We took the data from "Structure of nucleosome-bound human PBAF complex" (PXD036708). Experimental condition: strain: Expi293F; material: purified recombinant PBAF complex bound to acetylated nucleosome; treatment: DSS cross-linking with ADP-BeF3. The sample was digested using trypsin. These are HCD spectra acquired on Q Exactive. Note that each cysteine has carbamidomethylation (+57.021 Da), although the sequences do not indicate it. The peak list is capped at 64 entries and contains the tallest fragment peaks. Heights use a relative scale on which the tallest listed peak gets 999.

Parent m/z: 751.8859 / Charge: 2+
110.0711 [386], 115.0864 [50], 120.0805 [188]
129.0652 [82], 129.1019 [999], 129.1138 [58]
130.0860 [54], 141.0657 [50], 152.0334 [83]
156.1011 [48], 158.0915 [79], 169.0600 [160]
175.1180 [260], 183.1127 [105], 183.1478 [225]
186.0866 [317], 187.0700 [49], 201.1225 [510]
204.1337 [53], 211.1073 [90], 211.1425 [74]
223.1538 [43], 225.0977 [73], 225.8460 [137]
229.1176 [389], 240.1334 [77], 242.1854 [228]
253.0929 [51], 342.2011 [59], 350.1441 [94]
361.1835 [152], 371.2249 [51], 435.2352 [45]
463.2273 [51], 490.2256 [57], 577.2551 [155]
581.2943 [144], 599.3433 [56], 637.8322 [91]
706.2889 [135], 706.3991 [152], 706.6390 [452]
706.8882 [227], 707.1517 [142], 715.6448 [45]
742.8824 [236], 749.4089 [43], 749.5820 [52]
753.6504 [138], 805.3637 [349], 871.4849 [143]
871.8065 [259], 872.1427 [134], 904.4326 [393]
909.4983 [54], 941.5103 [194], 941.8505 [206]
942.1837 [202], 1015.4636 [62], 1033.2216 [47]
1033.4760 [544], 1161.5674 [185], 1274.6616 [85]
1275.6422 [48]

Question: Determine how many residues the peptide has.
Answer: Length: 13 residues.

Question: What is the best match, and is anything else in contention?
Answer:
1) EVLKEVVESEGER 99%

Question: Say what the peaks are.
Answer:
129.11  Imm-R
158.09  y1-NH3
175.12  y1
201.12  a2
211.11  b2-H2O
229.12  b2
342.20  b3
361.18  y3
371.22  LKE internal
490.23  y4
577.26  y5
581.29  y10++
599.34  b5
637.83  y11++
706.29  y6
742.88  precursor-H2O++
805.36  y7
904.43  y8
909.50  b8-NH3
1015.46  y9-H2O
1033.48  y9
1161.57  y10
1274.66  y11

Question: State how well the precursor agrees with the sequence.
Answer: Using the theoretical m/z of 751.8885, one obtains an error of -3.4 ppm.

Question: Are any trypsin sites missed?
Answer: 1: after K4.

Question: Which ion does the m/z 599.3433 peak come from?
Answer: The peak at m/z 599.3433 belongs to b5, i.e. the first 5 residues (EVLKE), charge 1+.